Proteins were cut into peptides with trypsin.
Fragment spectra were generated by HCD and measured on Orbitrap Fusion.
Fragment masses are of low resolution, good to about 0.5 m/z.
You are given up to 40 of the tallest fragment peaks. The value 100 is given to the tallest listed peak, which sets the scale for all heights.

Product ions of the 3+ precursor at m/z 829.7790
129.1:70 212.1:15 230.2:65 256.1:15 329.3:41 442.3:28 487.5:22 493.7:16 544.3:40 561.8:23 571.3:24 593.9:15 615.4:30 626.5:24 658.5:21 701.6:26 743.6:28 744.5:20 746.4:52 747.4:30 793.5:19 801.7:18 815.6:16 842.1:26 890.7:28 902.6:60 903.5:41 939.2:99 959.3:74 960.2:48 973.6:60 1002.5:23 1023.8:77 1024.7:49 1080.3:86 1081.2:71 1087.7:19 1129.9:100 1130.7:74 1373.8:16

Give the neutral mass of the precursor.
Evaluating 3 × (m/z − 1.00728) gives 2486.315 Da.

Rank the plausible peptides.
TKVIESTQDLGNDLAGVMALQRK (99%)

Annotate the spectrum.
y1-H2O at 129.1, b2-H2O at 212.1, b2 at 230.2, b3 at 329.3, b4 at 442.3, y9^2 at 487.5, y4 at 544.3, b5 at 571.3, y5 at 615.4, b6 or y12^2 at 658.5, b13^2 at 701.6, y14^2 at 743.6, y6 at 746.4, y6 M+1 at 747.4, b15^2 at 793.5, y8 at 902.6, y8 M+1 at 903.5, y18^2 at 959.3, y9 at 973.6, b9 at 1002.5, y19^2 at 1023.8, y20^2 at 1080.3, a10 at 1087.7, y21^2 at 1129.9, a13 at 1373.8